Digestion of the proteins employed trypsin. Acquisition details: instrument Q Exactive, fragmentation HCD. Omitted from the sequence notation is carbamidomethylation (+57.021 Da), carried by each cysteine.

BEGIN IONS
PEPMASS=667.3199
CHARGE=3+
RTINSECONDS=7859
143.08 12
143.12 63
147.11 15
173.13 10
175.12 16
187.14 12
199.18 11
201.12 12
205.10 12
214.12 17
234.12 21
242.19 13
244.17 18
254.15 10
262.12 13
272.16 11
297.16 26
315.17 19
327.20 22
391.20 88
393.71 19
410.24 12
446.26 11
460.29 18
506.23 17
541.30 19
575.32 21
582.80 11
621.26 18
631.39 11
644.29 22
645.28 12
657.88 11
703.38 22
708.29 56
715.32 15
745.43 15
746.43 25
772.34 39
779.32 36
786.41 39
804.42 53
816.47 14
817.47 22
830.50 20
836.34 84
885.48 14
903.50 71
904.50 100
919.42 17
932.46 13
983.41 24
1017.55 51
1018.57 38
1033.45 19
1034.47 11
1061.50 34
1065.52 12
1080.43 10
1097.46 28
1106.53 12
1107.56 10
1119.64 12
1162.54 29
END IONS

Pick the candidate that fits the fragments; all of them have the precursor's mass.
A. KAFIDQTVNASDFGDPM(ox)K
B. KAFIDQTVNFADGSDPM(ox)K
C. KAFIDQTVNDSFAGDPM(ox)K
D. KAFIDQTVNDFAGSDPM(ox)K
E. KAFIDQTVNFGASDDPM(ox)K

E fits best. b and y ions that find a matching peak: 11 for A, 13 for B, 11 for C, 11 for D and 15 for E.

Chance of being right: 99%
Interpreted peaks: 147.11: y1 | 173.13: internal-TV-CO | 201.12: internal-TV | 205.10: internal-FG | 214.12: internal-VN | 234.12: internal-NF-CO | 262.12: internal-NF | 297.16: internal-TVN-H2O | 315.17: internal-TVN | 327.20: y3-CH4SO | 391.20: y3 | 393.71: b7-H2O++ | 460.29: b4 | 506.23: y4 | 575.32: b5 | 582.80: b10++ | 621.26: y5 | 644.29: y6-CH4SO | 703.38: b6 | 708.29: y6 | 715.32: y7-CH4SO | 772.34: y8-CH4SO | 779.32: y7 | 786.41: b7-H2O | 804.42: b7 | 836.34: y8 | 885.48: b8-H2O | 903.50: b8 | 919.42: y9-CH4SO | 983.41: y9 | 1033.45: y10-CH4SO | 1080.43: y10-NH3 | 1097.46: y10